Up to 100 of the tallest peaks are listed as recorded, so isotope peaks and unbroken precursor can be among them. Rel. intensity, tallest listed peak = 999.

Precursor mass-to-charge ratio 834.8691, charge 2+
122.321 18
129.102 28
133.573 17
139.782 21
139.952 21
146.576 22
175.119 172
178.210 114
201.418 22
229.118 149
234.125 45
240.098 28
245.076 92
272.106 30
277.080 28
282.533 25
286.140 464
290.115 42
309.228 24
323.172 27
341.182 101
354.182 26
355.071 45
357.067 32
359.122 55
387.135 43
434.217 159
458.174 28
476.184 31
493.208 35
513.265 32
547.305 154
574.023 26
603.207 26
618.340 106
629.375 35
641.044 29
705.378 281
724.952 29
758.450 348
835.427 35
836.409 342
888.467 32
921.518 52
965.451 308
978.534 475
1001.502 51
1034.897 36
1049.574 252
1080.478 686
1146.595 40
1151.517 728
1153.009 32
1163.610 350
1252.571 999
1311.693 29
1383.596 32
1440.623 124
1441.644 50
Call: LDGMTADEMSALMQR
Confidence: almost certain, 99%
Explained intensity: 59%
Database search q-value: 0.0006
Marked peaks: y1 175.119 | b2 229.118 | int(DE) 245.076 | int(GMT-H2O) 272.106 | b3 286.140 | int(GMT) 290.115 | y3 434.217 | y4 547.305 | y5 618.340 | y6 705.378 | y8 965.451 | y9 1080.478 | y10 1151.517 | y11 1252.571 | y12 1383.596 | y13 1440.623

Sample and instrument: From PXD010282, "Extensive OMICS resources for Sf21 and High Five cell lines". Species listed for the study: Spodoptera frugiperda and Trichoplusia ni. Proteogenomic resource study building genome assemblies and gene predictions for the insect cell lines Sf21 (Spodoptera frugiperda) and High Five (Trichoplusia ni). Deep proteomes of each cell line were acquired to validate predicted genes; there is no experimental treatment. Proteins were proteolysed with trypsin. Multiply charged fragments may be listed at their singly charged m/z, since the data were charge-deconvoluted.